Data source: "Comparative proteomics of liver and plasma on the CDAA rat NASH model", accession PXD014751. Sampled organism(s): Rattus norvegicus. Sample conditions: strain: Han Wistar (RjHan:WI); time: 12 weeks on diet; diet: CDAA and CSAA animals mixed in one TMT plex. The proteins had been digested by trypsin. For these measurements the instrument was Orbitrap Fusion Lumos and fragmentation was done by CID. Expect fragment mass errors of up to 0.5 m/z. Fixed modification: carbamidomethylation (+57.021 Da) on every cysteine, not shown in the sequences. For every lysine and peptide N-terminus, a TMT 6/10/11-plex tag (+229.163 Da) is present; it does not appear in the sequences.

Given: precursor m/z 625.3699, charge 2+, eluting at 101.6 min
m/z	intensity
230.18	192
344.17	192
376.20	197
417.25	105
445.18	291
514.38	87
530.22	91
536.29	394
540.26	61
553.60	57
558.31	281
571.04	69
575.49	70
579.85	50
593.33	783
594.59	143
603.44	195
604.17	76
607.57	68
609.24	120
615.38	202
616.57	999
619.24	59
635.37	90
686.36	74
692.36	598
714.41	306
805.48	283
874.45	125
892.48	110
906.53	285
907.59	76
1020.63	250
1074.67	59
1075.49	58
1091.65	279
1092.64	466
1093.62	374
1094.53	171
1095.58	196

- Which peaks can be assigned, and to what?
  {"376.20": "y1", "536.29": "y2", "635.37": "y3", "692.36": "y4", "805.48": "y5", "906.53": "y6", "344.17": "b1", "445.18": "b2", "558.31": "b3", "615.38": "b4", "714.41": "b5", "874.45": "b6", "540.26": "b3-H2O", "417.25": "a2", "530.22": "a3", "686.36": "a5", "616.57": "precursor-H2O²⁺", "907.59": "y6 13C"}

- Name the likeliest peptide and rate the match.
  NTLGVCK
Est. probability: 0.99

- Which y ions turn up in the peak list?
  y1, y2, y3, y4, y5 and y6.